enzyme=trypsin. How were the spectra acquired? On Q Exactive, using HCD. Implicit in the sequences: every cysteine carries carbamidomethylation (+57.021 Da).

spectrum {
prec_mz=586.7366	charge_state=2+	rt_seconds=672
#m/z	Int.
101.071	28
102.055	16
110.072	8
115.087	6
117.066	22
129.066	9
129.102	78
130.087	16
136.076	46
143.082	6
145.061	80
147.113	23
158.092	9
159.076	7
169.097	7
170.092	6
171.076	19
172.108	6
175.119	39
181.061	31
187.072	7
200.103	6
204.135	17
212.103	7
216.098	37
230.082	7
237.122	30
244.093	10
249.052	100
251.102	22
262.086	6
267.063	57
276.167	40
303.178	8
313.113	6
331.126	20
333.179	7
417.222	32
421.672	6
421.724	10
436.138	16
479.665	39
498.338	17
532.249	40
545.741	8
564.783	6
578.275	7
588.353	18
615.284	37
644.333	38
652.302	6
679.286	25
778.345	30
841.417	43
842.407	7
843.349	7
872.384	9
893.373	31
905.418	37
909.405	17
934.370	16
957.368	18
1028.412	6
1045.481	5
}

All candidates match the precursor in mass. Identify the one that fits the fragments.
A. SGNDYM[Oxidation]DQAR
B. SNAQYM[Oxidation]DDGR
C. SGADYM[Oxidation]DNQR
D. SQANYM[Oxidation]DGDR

Option C: SGADYM[Oxidation]DNQR. Match counts for b and y ions: 3 for A, 1 for B, 10 for C and 3 for D.

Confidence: 99%
Interpreted peaks:
m/z 175.119: y1
m/z 303.178: y2
m/z 417.222: y3
m/z 532.249: y4
m/z 679.286: y5
m/z 957.368: y7
m/z 1028.412: y8
m/z 145.061: b2
m/z 216.098: b3
m/z 331.126: b4
m/z 158.092: y1-NH3
m/z 615.284: y5-CH4SO
m/z 778.345: y6-CH4SO
m/z 893.373: y7-CH4SO
m/z 313.113: b4-H2O
m/z 117.066: a2
m/z 244.093: internal GAD
m/z 101.071: imm. Q
m/z 136.076: imm. Y